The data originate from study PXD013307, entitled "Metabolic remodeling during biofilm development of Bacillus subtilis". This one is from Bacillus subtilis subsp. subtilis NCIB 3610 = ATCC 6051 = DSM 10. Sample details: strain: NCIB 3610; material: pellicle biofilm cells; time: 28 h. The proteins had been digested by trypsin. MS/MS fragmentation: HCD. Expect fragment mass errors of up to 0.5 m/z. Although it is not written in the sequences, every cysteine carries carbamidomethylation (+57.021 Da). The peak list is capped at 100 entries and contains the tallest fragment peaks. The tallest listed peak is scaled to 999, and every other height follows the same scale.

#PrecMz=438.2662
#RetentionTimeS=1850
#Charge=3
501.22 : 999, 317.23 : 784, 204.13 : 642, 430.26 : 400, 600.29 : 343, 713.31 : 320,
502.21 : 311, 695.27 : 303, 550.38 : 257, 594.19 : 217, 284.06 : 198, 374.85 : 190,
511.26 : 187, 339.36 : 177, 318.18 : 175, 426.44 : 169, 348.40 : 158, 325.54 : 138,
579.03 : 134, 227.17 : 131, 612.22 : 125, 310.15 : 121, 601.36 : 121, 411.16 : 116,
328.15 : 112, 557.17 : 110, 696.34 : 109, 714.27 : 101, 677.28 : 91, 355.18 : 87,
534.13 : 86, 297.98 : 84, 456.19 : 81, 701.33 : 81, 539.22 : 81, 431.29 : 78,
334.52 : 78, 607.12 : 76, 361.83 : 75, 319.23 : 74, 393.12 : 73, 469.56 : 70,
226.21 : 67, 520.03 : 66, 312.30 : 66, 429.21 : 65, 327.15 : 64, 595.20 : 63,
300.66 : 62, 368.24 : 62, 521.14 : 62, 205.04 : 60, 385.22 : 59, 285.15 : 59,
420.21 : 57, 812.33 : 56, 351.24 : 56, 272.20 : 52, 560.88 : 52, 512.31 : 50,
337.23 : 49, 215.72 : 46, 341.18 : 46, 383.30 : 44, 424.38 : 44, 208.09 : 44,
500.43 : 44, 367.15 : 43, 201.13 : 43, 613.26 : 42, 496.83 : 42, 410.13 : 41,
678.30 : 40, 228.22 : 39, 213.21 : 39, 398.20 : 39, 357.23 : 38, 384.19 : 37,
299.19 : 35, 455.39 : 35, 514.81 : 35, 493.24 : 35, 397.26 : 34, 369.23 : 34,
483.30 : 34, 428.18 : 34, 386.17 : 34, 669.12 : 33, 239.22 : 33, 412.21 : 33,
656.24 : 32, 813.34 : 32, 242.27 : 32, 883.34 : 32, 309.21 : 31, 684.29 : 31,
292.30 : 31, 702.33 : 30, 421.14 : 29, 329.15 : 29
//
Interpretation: GVKPETTVAIIGK (99%)
PTMs: none
Formula: C59H105N15O18
Theoretical neutral mass: 1311.7762 Da
Precursor mass error: +0.4 ppm
Backbone bonds with an ion: 8 of 12
Measured neutral mass: 1311.777 Da
Order not shown by the fragments: G1-V2, K3-E5, G12-K13
Peak assignments: y2 = 204.13 | y3 = 317.23 | y4 = 430.26 | y4 isotope = 431.29 | y5 = 501.22 | y5 isotope = 502.21 | b5 = 511.26 | b5 isotope = 512.31 | y11^2 = 579.03 | y6 = 600.29 | y6 isotope = 601.36 | b6 = 612.22 | b6 isotope = 613.26 | y7 = 701.33 | y7 isotope = 702.33 | b7 = 713.31 | b7 isotope = 714.27 | b8 = 812.33 | b8 isotope = 813.34